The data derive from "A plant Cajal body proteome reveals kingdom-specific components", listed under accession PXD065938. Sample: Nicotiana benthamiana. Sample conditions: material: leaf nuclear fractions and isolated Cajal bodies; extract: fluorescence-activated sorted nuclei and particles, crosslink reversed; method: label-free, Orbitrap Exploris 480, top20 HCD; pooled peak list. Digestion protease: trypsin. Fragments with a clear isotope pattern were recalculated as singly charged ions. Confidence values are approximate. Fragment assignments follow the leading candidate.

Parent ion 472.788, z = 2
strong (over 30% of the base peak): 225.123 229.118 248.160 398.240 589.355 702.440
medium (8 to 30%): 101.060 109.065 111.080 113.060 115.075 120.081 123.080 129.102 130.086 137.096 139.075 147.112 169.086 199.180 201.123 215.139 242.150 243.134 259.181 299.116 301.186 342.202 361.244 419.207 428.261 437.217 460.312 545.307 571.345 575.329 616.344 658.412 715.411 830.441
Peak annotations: 147.11: y1; 248.16: y2; 361.24: y3; 460.31: y4; 589.36: y5; 702.44: y6; 243.13: b2; 129.10: y1-H2O; 130.09: y1-NH3; 571.35: y5-H2O; 225.12: b2-H2O; 215.14: a2; 342.20: int. LEV
Candidates, best first: {"[Acetyl]-SLLEVITK": "99%"}
Modifications: acetylation on the N-terminus
Formula: C43H77N9O14
Calculated mass: 943.5590 Da
Share of listed intensity explained: 43%
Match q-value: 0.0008
Observed mass: 943.561 Da
Stretches of unproven order: S1-L2